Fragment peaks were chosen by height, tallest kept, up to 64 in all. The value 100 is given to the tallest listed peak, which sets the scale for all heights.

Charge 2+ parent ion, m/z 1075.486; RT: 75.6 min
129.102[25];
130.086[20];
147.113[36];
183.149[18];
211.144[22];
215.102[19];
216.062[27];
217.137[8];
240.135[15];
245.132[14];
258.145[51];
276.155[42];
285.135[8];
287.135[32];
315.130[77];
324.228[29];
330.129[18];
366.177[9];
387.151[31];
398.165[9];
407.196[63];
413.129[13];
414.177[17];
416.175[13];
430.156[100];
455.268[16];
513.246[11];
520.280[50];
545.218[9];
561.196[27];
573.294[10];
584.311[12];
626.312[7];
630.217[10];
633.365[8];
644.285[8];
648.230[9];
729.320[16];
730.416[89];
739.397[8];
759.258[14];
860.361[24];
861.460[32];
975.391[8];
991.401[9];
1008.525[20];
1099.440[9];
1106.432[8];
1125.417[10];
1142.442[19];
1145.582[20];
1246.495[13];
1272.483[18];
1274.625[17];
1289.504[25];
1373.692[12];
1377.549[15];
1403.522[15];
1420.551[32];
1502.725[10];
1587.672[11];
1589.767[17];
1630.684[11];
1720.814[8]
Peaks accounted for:
* 147.113 = y_1
* 276.155 = y_2
* 407.196 = y_3
* 520.280 = y_4
* 633.365 = y_5
* 730.416 = y_6
* 861.460 = y_7
* 1008.525 = y_8
* 1145.582 = y_9
* 573.294 = y_9^2
* 1274.625 = y_10
* 1373.692 = y_11
* 1502.725 = y_12
* 1589.767 = y_13
* 1720.814 = y_14
* 216.062 = b_2
* 315.130 = b_3
* 430.156 = b_4
* 561.196 = b_5
* 648.230 = b_6
* 1142.442 = b_10
* 1289.504 = b_11
* 1420.551 = b_12
* 1630.684 = b_14
* 129.102 = y_1-18
* 130.086 = y_1-17
* 258.145 = y_2-18
* 630.217 = b_6-18
* 759.258 = b_7-18
* 287.135 = a_3
* 183.149 = internal PI-28
* 211.144 = internal PI
* 215.102 = internal DV
* 217.137 = internal LM-28
* 245.132 = internal LM
* 285.135 = internal HF
* 324.228 = internal PIL
* 330.129 = internal DVD
* 366.177 = internal VEH
* 414.177 = internal EHF
* 416.175 = internal HFM
* 455.268 = internal MPIL
* 513.246 = internal VEHF
* 545.218 = internal EHFM
* 584.311 = internal PILME
Peptide: [Carbamyl]-GDVDMSEVEHFMPILMEK - 0.99
Modifications: carbamylation on the N-terminus
Monoisotopic mass: 2148.9530 Da
Cleavages seen: 16 of 17
Organism: Homo sapiens
Precursor neutral mass: 2148.957 Da

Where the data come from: Sample: Homo sapiens. Sample conditions: clinical group: histologically normal; time: adult; material: CD4+ T cells; extract: basic reversed-phase peptide fractionation; method: basic reversed-phase fractionation, LTQ Orbitrap Elite; fraction: 10. Proteolysis was carried out with trypsin. Frag. method: HCD.